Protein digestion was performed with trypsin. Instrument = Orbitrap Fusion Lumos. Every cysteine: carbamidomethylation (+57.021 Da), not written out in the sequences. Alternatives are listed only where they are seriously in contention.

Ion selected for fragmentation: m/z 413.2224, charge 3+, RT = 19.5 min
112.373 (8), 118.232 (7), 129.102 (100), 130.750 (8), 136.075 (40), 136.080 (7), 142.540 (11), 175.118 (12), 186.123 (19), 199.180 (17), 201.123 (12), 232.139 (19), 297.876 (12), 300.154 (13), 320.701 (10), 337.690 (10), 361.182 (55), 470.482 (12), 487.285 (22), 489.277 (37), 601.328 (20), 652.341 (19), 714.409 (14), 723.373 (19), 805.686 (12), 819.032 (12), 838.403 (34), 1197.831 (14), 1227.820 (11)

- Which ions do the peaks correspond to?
  175.118 is y1 | 232.139 is y2 | 361.182 is y3 | 489.277 is y4 | 652.341 is y5 | 723.373 is y6 | 838.403 is y7 | 186.123 is internal GK | 300.154 is internal IDA | 136.075 is immonium Y

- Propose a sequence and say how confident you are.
  TGKIDAYKEGR (99%)